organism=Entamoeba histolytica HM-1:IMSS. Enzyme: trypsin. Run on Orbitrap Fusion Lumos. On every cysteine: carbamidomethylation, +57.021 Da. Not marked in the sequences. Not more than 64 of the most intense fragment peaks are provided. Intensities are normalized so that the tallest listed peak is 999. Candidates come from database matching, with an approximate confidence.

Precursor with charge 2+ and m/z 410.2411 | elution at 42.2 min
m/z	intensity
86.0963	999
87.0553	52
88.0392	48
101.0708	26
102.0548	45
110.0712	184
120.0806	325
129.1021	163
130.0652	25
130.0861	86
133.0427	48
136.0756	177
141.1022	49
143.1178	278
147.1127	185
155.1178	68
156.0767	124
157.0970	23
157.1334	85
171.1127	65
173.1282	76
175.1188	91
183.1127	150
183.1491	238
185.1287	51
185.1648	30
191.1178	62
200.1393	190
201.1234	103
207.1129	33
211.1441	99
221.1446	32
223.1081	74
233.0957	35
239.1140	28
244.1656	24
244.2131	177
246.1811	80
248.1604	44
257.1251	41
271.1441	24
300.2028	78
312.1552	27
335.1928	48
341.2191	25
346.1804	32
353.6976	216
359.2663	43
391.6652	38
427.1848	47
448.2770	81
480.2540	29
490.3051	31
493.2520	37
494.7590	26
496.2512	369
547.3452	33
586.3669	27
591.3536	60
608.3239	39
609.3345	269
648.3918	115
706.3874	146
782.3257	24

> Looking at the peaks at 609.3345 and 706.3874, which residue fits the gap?
Gap: 97.0529 | Match: proline (P) | Residue mass: 97.0528

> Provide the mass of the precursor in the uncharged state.
Multiplying (m/z − 1.00728) by 2 gives a neutral mass of 818.468 Da.

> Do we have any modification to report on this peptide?
None.

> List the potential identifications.
LPIGYTR
Certainty: 0.95

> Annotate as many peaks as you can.
86.0963 is imm. L/I | 136.0756 is imm. Y | 175.1188 is y1 | 183.1491 is a2 | 211.1441 is b2 | 353.6976 is y6(2+) | 496.2512 is y4 | 609.3345 is y5 | 706.3874 is y6